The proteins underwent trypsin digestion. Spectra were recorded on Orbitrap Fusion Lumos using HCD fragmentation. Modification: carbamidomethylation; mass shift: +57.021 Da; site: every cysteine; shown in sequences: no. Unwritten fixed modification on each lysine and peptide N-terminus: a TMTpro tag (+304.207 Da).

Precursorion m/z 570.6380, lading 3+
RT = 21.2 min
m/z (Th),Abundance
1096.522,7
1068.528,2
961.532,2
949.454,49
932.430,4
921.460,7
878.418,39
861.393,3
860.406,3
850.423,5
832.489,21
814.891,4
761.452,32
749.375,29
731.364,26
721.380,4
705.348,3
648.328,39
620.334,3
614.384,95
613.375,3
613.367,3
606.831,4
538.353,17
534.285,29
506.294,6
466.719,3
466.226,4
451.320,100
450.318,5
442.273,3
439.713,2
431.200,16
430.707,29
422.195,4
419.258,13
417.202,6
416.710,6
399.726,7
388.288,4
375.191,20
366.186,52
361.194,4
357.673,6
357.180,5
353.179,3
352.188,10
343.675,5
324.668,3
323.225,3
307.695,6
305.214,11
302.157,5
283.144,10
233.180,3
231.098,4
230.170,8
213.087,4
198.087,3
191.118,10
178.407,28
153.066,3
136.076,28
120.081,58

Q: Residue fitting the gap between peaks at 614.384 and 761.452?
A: The observed gap, 147.068, agrees with the residue mass of phenylalanine (F), 147.068.

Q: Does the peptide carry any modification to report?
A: None.

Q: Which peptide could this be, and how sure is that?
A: NDNTEAFYK
Assignment confidence: high, 99%

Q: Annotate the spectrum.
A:
ion	m/z
immonium F	120.08
immonium Y	136.08
int. TE-H2O	213.09
int. TE	231.10
tag ion	305.21
y2++	307.70
b1	419.26
y1	451.32
a2	506.29
b2	534.29
y2	614.38
a3	620.33
b3	648.33
a4	721.38
b4-H2O	731.36
b4	749.38
y3	761.45
y4	832.49
a5	850.42
b5-H2O	860.41
b5-NH3	861.39
b5	878.42
a6	921.46
b6-NH3	932.43
b6	949.45
y5	961.53
a7	1068.53
b7	1096.52

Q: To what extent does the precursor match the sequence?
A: Calculated m/z 570.6379 implies an error of +0.2 ppm.

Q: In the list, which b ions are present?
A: b1, b2, b3, b4, b5, b6 and b7.